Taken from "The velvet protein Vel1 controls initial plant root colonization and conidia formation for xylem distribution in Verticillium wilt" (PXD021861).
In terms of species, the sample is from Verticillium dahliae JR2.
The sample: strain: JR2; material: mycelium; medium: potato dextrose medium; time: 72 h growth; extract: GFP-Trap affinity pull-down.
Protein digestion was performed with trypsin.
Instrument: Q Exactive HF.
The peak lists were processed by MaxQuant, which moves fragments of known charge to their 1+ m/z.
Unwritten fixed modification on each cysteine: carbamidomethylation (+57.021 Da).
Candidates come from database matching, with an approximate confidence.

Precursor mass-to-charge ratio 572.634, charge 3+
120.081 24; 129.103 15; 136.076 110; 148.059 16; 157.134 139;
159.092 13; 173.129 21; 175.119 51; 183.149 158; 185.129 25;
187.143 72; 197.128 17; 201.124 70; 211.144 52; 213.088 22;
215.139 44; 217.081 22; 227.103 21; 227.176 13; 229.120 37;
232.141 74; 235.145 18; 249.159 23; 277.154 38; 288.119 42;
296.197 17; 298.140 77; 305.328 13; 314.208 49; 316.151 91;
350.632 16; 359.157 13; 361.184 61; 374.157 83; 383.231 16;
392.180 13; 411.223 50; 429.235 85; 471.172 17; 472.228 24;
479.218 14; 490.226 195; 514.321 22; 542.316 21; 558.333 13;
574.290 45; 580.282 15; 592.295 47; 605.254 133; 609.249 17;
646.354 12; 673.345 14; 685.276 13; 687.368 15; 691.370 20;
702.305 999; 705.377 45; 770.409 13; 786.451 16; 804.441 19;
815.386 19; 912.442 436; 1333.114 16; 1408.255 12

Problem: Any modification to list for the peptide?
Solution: The answer is no.

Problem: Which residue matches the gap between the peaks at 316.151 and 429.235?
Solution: Gap of 113.084 observed, consistent with residue mass 113.084 for leucine or isoleucine (L/I).

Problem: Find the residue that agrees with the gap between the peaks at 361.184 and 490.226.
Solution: The peaks are 129.042 apart, matching glutamate (E) with residue mass 129.043.

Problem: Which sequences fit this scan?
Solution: LDSLIYVPLPDEEGR (very high)

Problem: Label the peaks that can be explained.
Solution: Y immonium = 136.076, y1 = 175.119, internal PL-CO = 183.149, internal VP = 197.128, a2 = 201.124, internal PL = 211.144, internal PD = 213.088, internal LI = 227.176, b2 = 229.120, y2 = 232.141, internal IY-CO = 249.159, internal IY = 277.154, internal SLI-H2O = 296.197, b3-H2O = 298.140, internal SLI = 314.208, b3 = 316.151, y3 = 361.184, b4-H2O = 411.223, b4 = 429.235, internal PDEE = 471.172, y4 = 490.226, a5 = 514.321, b5 = 542.316, y5 = 605.254, y6-NH3 = 685.276, b6-H2O = 687.368, y6 = 702.305, b6 = 705.377, b7 = 804.441, y7 = 815.386, y8 = 912.442

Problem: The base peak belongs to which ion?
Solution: m/z 702.305, ion y6, the last 6 residues (PDEEGR), charge 1+.

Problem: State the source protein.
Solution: Cell division control protein 48 (BJF96_g9658, A0A2J8CQ02), residues 655 to 669.

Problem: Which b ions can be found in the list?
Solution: b2, b3, b4, b5, b6 and b7.